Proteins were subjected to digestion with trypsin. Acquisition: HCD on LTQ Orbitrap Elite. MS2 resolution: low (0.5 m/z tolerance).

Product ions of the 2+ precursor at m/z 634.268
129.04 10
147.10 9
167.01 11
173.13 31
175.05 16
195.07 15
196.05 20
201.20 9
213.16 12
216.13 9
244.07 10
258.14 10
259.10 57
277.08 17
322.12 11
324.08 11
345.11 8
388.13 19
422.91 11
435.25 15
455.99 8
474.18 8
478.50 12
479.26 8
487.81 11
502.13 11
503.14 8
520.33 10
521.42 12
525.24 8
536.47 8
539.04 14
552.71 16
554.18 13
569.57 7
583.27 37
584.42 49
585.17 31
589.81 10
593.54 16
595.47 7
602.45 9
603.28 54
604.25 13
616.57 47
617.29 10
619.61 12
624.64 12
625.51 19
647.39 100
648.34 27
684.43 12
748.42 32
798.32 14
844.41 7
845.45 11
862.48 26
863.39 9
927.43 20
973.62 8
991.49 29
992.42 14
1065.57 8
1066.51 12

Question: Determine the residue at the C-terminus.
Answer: R (arginine).

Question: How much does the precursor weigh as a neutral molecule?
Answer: 1266.521 Da, i.e. (m/z − 1.00728) × 2.

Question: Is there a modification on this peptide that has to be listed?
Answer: Yes, namely oxidation on M2 and oxidation on M9.

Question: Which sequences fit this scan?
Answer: EM(+15.99)ENTPDLM(+15.99)R (prob. 0.99)

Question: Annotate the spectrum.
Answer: {"647.39": "y5", "259.10": "b2-18", "603.28": "b5-18", "748.42": "y6", "991.49": "y8", "648.34": "y5 isotope", "862.48": "y7", "388.13": "b3-18", "625.51": "precursor-18^2", "277.08": "b2", "175.05": "y1", "435.25": "y3", "992.42": "y8 isotope", "322.12": "y2", "845.45": "y7-17", "502.13": "b4-18", "520.33": "b4", "863.39": "y7 isotope", "973.62": "y8-18", "1065.57": "a9", "844.41": "y7-18"}

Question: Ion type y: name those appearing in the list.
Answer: y1, y2, y3, y5, y6, y7 and y8.

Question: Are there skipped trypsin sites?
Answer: There are none.

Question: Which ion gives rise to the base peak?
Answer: The signal at m/z 647.39 corresponds to y5, namely the last 5 residues (PDLMR), charge 1+.

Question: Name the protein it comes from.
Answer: Protein translocase subunit SecA (secA, B8I1Y5, Ruminiclostridium cellulolyticum), residues 777 to 786.